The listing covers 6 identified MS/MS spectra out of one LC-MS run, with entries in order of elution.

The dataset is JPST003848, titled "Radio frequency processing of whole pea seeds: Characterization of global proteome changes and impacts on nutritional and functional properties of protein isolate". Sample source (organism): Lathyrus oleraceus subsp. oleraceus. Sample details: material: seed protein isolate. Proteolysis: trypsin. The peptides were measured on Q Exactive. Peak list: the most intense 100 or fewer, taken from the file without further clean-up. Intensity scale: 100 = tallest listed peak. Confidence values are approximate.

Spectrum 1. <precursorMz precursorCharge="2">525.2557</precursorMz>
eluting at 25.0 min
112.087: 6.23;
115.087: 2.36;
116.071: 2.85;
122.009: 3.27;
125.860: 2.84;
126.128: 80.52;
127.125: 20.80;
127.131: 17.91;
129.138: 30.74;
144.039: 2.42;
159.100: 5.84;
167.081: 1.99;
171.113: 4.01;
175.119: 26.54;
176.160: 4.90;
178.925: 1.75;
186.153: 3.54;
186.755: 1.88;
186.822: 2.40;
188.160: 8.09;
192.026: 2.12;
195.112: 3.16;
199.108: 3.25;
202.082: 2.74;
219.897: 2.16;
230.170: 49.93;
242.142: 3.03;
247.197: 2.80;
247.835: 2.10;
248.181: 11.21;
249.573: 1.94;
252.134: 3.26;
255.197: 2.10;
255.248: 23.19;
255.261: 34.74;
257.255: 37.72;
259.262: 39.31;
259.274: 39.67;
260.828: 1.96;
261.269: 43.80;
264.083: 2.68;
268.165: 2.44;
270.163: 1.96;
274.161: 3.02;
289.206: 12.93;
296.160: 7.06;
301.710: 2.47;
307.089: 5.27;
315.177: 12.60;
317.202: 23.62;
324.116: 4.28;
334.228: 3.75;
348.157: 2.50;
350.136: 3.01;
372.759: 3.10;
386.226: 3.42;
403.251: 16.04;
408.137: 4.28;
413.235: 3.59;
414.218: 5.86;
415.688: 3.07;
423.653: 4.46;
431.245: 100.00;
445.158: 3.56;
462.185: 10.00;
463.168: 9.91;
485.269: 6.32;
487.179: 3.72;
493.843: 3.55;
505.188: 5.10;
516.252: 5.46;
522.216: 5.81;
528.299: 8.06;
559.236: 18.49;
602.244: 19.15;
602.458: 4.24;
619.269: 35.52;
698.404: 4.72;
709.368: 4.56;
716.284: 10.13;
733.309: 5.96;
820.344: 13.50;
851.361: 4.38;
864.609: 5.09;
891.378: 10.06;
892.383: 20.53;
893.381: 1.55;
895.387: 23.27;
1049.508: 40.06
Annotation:
175.119	y1
324.116	y2
522.216	y4
619.269	y5
733.309	y6
317.202	b1
431.245	b2
528.299	b3
307.089	y2-NH3
408.137	y3-NH3
505.188	y4-NH3
602.244	y5-NH3
716.284	y6-NH3
413.235	b2-H2O
414.218	b2-NH3
709.368	b5-NH3
289.206	a1
403.251	a2
516.252	precursor-H2O^2
1049.508	precursor
296.160	internal PPT
445.158	internal PPTC[+45.9877]
112.087	imm. R-NH3
230.170	cleaved tag
126.128	reporter ion
127.125	reporter ion
127.131	reporter ion
129.138	reporter ion
Best candidate: [+229.1629]-SNPPTC[+45.9877]R
Confidence: 90%

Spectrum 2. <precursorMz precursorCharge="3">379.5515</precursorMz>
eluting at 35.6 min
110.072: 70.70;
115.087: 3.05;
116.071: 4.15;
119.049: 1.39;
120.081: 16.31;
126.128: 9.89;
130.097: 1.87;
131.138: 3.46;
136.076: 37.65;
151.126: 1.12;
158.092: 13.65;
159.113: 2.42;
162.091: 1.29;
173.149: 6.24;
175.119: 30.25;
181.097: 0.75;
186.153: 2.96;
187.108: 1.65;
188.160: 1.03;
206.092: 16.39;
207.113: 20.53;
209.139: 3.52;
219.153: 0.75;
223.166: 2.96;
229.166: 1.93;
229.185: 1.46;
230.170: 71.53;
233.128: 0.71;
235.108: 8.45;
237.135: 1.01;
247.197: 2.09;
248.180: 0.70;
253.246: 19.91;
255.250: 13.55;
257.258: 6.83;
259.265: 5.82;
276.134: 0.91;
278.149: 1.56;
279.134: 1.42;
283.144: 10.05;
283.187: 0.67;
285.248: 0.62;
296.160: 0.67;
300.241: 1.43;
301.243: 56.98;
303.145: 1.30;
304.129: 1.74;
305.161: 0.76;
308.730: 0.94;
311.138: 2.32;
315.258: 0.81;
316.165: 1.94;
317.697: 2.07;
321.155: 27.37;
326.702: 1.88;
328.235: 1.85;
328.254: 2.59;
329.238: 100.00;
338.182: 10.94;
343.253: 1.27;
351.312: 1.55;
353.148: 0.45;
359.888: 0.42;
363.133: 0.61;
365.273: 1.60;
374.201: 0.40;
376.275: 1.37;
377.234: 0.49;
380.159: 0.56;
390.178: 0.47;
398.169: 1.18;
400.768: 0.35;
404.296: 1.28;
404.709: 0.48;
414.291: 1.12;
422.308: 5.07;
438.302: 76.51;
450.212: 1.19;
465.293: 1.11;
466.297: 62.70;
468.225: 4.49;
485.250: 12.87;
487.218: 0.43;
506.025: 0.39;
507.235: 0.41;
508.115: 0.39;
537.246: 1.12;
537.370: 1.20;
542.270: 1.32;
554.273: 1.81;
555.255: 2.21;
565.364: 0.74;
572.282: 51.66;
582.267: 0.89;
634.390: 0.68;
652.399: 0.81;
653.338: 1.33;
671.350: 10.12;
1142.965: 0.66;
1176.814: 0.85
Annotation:
175.119	y1
338.182	y2
485.250	y3
572.282	y4
671.350	y5
404.709	y6^2
329.238	b1
466.297	b2
565.364	b3
283.187	b3^2
652.399	b4
326.702	b4^2
158.092	y1-NH3
321.155	y2-NH3
468.225	y3-NH3
554.273	y4-H2O
555.255	y4-NH3
653.338	y5-H2O
634.390	b4-H2O
317.697	b4-H2O^2
301.243	a1
438.302	a2
537.370	a3
159.113	internal VS-CO
187.108	internal VS
207.113	internal SF-CO
209.139	internal HV-CO
235.108	internal SF
237.135	internal HV
283.144	internal FY-CO
311.138	internal FY
380.159	internal SFY-H2O
398.169	internal SFY
110.072	imm. H
120.081	imm. F
136.076	imm. Y
230.170	cleaved tag
126.128	reporter ion
131.138	reporter ion
Best candidate: [+229.1629]-VHVSFYR
Confidence: 99%
Monoisotopic mass: 1135.6341 Da
Precursor error: -1.3 ppm
Explained intensity: 84%
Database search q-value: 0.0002

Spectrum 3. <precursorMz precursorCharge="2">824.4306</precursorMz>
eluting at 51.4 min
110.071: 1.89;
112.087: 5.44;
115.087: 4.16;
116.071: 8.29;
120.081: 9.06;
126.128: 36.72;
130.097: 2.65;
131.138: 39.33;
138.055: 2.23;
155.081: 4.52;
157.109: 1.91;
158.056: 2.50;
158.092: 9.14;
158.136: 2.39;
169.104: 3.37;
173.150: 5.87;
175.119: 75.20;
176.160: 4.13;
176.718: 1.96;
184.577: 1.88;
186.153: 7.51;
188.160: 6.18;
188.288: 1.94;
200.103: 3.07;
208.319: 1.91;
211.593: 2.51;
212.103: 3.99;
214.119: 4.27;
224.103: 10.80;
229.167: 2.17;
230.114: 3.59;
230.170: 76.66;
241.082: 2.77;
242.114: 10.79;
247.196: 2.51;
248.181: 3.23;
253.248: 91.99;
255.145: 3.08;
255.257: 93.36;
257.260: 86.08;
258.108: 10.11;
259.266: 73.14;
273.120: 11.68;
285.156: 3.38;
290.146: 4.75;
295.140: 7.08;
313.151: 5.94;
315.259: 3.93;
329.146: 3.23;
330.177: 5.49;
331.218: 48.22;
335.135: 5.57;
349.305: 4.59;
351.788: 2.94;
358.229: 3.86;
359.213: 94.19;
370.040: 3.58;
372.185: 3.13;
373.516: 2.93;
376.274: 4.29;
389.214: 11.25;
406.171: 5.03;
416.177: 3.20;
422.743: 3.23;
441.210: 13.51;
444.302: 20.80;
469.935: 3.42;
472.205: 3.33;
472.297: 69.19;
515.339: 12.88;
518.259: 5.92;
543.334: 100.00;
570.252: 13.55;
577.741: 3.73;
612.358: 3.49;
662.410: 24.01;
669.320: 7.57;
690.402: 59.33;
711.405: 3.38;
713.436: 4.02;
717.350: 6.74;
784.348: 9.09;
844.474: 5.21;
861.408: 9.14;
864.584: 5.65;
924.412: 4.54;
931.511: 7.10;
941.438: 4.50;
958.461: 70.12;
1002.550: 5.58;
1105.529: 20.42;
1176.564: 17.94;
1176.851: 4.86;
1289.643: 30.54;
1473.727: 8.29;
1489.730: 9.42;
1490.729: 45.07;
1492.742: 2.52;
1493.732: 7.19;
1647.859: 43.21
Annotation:
175.119	y1
290.146	y2
389.214	y3
518.259	y4
717.350	y6
861.408	y8
958.461	y9
1105.529	y10
1176.564	y11
1289.643	y12
359.213	b1
472.297	b2
543.334	b3
690.402	b4
844.474	b6
931.511	b7
1002.550	b8
1473.727	b12
157.109	y1-H2O
158.092	y1-NH3
273.120	y2-NH3
372.185	y3-NH3
941.438	y9-NH3
331.218	a1
444.302	a2
515.339	a3
662.410	a4
1647.859	precursor
155.081	internal PG
200.103	internal AQ
224.103	internal PGS-H2O
230.114	internal QE-CO
242.114	internal PGS
258.108	internal QE
313.151	internal PGSA
329.146	internal AQE
416.177	internal SAQE
441.210	internal PGSAQ
472.205	internal QEVD
570.252	internal PGSAQE
112.087	imm. R-NH3
120.081	imm. F
230.170	cleaved tag
126.128	reporter ion
131.138	reporter ion
Best candidate: [+229.1629]-ELAFPGSAQEVDR
Confidence: 99%
Monoisotopic mass: 1646.8467 Da
Precursor error: -0.0 ppm
Explained intensity: 63%
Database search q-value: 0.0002

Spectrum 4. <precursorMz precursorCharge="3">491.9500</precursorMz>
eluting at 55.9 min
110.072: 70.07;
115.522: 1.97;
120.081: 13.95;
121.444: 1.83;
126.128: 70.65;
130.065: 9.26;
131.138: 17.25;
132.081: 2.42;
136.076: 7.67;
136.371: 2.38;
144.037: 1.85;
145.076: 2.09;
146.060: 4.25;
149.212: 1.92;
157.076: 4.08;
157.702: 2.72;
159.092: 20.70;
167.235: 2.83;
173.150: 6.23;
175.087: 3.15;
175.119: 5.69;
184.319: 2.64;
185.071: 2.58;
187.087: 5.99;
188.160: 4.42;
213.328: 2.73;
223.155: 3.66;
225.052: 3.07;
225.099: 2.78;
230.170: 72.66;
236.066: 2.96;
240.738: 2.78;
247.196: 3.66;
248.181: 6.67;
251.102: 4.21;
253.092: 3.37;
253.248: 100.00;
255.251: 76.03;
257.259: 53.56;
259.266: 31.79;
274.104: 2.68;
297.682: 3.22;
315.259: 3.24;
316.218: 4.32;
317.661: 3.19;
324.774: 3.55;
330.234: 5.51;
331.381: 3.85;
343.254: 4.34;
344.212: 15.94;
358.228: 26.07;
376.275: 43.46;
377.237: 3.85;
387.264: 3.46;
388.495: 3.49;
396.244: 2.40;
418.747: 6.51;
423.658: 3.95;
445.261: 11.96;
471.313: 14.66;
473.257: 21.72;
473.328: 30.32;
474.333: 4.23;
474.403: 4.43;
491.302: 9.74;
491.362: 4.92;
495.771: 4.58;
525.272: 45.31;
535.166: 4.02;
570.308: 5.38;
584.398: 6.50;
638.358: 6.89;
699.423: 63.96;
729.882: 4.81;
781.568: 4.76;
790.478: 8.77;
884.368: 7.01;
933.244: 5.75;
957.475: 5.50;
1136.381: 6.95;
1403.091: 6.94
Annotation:
376.275	y1
525.272	y2
638.358	y3
358.228	b1
471.313	b2
584.398	b3
699.423	b4
418.747	b5^2
330.234	a1
110.072	imm. H
230.170	cleaved tag
126.128	reporter ion
131.138	reporter ion
Best candidate: [+229.1629]-QLLDHIC[+45.9877]K[+229.1629]
Confidence: 90%

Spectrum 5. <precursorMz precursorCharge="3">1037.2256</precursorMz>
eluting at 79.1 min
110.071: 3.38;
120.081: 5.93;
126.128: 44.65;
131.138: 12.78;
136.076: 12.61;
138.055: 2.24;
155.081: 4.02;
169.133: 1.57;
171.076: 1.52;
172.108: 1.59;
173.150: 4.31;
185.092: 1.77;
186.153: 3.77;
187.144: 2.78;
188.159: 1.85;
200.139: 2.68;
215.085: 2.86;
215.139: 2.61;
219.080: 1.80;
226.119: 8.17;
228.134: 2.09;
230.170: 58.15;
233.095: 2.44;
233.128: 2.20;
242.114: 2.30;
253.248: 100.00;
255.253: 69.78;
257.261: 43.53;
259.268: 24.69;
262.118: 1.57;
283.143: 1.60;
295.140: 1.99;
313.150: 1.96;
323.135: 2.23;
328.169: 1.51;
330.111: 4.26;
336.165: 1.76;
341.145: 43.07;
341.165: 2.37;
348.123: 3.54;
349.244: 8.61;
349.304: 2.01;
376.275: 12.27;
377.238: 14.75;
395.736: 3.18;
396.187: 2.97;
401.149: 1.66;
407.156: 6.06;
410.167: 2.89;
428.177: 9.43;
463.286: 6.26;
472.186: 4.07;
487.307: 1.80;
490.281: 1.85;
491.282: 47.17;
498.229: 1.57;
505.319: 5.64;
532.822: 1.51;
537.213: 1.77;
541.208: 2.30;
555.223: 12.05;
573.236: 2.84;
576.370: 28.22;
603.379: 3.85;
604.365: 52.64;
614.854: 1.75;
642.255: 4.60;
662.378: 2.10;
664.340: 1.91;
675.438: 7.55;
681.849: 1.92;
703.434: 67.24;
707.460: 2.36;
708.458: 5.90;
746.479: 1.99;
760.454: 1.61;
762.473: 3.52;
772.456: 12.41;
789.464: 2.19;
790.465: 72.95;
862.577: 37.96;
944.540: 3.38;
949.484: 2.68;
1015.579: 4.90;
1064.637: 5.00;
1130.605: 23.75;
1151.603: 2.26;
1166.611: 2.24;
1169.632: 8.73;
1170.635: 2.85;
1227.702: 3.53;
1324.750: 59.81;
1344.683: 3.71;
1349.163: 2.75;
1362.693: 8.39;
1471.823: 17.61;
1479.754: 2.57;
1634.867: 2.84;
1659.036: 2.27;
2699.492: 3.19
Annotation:
376.275	y1
505.319	y2
862.577	y3
1064.637	y5
532.822	y5^2
1227.702	y6
1324.750	y7
1471.823	y8
377.238	b1
491.282	b2
604.365	b3
703.434	b4
790.465	b5
944.540	b7
1015.579	b8
1130.605	b9
1362.693	b11
487.307	y2-H2O
1151.603	y16-H2O^2
772.456	b5-H2O
1344.683	b11-H2O
349.244	a1
463.286	a2
576.370	a3
675.438	a4
762.473	a5
155.081	internal PG
185.092	internal SP
187.144	internal TI-CO
200.139	internal NI-CO
215.085	internal MT-H2O
215.139	internal TI
226.119	internal PGA
228.134	internal NI
233.095	internal MT
242.114	internal SPG
313.150	internal SPGA
330.111	internal DMT-H2O
341.145	internal PGAD
348.123	internal DMT
472.186	internal PGADM
573.236	internal PGADMT
949.484	internal PYSDK[+229.1629]E
120.081	imm. F
136.076	imm. Y
230.170	cleaved tag
126.128	reporter ion
131.138	reporter ion
Best candidate: [+229.1629]-FNIVSPGADMTIYFPYSDK[+229.1629]EK[+229.1629]
Confidence: 99%
Monoisotopic mass: 3108.6450 Da
Precursor error: +3.2 ppm
Explained intensity: 66%
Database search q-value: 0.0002

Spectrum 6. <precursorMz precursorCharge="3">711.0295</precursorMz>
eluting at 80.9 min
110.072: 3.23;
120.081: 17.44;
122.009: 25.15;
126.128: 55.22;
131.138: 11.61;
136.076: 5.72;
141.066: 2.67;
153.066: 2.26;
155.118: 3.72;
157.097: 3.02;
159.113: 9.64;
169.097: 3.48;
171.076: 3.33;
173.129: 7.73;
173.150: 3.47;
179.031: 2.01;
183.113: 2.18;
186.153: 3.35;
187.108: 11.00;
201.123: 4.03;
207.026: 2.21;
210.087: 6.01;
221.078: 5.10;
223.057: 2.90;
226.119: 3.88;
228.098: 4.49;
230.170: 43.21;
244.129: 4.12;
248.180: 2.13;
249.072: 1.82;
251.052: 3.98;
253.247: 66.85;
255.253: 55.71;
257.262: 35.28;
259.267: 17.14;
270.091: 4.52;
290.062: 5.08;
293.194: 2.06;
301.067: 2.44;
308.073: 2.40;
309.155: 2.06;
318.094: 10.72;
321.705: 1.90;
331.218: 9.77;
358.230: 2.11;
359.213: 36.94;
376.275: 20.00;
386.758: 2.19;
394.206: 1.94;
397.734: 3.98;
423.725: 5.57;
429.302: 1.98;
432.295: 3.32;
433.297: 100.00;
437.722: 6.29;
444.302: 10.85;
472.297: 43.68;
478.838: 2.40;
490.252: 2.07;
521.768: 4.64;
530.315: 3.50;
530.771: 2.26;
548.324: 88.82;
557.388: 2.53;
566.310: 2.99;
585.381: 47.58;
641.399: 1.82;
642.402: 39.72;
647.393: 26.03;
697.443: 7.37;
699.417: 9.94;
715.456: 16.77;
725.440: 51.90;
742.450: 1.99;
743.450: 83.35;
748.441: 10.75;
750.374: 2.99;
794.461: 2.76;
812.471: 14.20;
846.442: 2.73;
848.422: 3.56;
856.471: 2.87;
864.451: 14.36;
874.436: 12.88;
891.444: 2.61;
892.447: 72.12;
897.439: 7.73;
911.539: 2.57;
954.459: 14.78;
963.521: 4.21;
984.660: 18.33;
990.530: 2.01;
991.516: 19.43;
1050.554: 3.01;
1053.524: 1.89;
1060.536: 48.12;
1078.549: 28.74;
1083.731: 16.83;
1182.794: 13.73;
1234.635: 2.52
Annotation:
376.275	y1
433.297	y2
548.324	y3
647.393	y4
748.441	y5
897.439	y6
954.459	y7
1053.524	y8
359.213	b1
472.297	b2
585.381	b3
642.402	b4
743.450	b5
892.447	b6
991.516	b7
1078.549	b8
1234.635	b10
530.315	y3-H2O
725.440	b5-H2O
874.436	b6-H2O
1060.536	b8-H2O
331.218	a1
444.302	a2
557.388	a3
715.456	a5
864.451	a6
963.521	a7
1050.554	a8
157.097	internal VG
159.113	internal VS-CO
169.097	internal VS-H2O
173.129	internal TV-CO
179.031	internal GC[+45.9877]-CO
183.113	internal TV-H2O
187.108	internal VS
201.123	internal TV
207.026	internal GC[+45.9877]
221.078	internal C[+45.9877]V-CO
223.057	internal TC[+45.9877]-CO
226.119	internal SVG-H2O
244.129	internal SVG
249.072	internal C[+45.9877]V
251.052	internal TC[+45.9877]
290.062	internal GTC[+45.9877]-H2O
308.073	internal GTC[+45.9877]
230.170	cleaved tag
126.128	reporter ion
131.138	reporter ion
Best candidate: [+229.1629]-EILGTC[+45.9877]VSVGC[+45.9877]TVDGK[+229.1629]
Confidence: 90%